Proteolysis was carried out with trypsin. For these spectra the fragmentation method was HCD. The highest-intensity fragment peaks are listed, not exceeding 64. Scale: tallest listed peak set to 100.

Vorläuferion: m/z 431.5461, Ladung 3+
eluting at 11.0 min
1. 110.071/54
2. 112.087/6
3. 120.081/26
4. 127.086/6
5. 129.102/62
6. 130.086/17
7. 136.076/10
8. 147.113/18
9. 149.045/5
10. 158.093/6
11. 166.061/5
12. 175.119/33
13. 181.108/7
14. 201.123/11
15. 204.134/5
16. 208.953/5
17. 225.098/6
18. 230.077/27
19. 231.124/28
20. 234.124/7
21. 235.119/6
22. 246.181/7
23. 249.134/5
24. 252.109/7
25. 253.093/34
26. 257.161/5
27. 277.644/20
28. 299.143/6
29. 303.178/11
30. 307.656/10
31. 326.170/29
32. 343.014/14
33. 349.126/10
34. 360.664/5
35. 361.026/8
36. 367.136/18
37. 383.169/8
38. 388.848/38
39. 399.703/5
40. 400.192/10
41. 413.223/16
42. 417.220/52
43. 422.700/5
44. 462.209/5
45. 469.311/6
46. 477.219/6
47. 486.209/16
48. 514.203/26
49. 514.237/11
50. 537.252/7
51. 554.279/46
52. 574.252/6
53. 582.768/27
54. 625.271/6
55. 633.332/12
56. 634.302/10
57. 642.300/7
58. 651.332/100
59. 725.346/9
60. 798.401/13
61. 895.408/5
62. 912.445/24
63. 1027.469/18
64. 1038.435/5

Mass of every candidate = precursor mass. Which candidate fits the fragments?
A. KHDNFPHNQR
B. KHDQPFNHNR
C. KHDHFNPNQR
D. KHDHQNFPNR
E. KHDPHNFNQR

A fits best. b and y ions with a match: 14 for A, 5 for B, 7 for C, 5 for D and 7 for E.

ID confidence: near certain, 99%
What each peak is: 110.071 = immonium H | 112.087 = immonium R-NH3 | 120.081 = immonium F | 158.093 = y1-NH3 | 175.119 = y1 | 225.098 = HD-CO internal | 230.077 = DN internal | 235.119 = PH internal | 249.134 = b2-NH3 | 252.109 = HN internal | 253.093 = HD internal | 277.644 = y4++ | 303.178 = y2 | 326.170 = y5++ | 367.136 = HDN internal | 388.848 = y9+++ | 399.703 = y6++ | 400.192 = y3-NH3 | 417.220 = y3 | 477.219 = b4-H2O | 514.203 = HDNF internal | 514.237 = y8++ | 537.252 = y4-NH3 | 554.279 = y4 | 574.252 = y9-NH3++ | 582.768 = y9++ | 625.271 = b5-NH3 | 634.302 = y5-NH3 | 642.300 = b5 | 651.332 = y5 | 798.401 = y6 | 912.445 = y7 | 1027.469 = y8